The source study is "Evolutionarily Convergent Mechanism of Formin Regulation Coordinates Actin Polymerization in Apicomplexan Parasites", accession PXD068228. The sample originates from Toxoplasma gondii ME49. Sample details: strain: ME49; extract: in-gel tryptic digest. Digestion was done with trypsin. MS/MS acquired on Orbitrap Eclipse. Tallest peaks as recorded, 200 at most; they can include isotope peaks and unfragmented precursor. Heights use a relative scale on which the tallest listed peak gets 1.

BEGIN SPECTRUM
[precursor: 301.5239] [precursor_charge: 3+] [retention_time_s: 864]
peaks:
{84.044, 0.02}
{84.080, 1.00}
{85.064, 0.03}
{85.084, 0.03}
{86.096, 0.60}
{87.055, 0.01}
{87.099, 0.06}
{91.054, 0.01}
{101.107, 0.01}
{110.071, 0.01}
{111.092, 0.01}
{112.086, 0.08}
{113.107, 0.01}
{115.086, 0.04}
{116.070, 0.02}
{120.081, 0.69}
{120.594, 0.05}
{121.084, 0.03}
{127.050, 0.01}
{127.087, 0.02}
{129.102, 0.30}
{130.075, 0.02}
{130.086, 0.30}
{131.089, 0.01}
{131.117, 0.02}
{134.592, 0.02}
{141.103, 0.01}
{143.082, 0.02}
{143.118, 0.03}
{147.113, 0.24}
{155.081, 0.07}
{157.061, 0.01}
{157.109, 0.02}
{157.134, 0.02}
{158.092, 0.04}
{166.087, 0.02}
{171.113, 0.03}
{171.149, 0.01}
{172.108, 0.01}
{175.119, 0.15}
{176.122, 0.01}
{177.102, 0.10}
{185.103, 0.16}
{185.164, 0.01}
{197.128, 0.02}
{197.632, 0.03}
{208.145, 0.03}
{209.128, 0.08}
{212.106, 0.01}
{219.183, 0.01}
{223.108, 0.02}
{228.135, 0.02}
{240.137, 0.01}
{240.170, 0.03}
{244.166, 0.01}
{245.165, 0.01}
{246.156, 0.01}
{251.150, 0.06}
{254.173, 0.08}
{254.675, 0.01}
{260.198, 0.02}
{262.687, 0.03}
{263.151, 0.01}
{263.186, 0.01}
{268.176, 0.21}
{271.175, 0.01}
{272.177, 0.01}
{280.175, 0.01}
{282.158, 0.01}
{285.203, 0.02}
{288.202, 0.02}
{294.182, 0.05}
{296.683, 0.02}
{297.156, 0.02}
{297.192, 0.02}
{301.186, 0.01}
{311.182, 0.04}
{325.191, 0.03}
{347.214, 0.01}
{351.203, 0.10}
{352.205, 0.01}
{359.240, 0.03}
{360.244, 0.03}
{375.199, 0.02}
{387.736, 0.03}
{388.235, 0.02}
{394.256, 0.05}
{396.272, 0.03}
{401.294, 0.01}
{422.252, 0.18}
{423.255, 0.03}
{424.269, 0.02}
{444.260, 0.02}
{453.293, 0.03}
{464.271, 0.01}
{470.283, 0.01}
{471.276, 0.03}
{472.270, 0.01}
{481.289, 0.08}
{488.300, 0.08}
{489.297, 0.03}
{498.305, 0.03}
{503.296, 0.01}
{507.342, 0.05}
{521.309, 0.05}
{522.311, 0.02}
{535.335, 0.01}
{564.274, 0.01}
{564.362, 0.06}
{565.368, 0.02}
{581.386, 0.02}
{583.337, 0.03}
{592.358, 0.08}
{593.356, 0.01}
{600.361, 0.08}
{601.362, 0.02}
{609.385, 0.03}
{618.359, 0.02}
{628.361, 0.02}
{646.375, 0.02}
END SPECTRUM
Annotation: y1 +K (147.113), y2 +F (294.182), y3 +G (351.203), y5 +GL (521.309), y6 +P (618.359), y7++ +R (387.736), b2 +KR (285.203), b6 (609.385), y1-H2O (129.102), y1-NH3 (130.086), b2-NH3 (268.176), b2-NH3++ (134.592), b4-NH3 (422.252), b5-NH3 (535.335), b6-NH3 (592.358), b6-NH3++ (296.683), a1 (101.107), a6 (581.386), PG-CO internal (127.087), GL-CO internal (143.118), PG internal (155.081), GL internal (171.113), GLG internal (228.135), RPG internal (311.182), RPGL internal (424.269), imm. K-NH3 (84.080), imm. L/I (86.096), imm. R-NH3 (112.086), imm. F (120.081), imm. K-NH3 iso1 (85.084), imm. L/I iso1 (87.099), imm. F iso1 (121.084), y1-NH3 iso1 (131.089), y3 iso1 (352.205), y7++ iso1 (388.235), b4-NH3 iso1 (423.255), y5 iso1 (522.311), b6-NH3 iso1 (593.356)
Suggested sequence: KRPGLGFK
How sure: very high
Also possible: none
Error: +0.1 ppm
Cleavages seen: 6 of 7
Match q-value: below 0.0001
Protein match: Trichohyalin (TGME49_225200, S8EXC3)
Protein positions: 1222-1229
Taxon: Toxoplasma gondii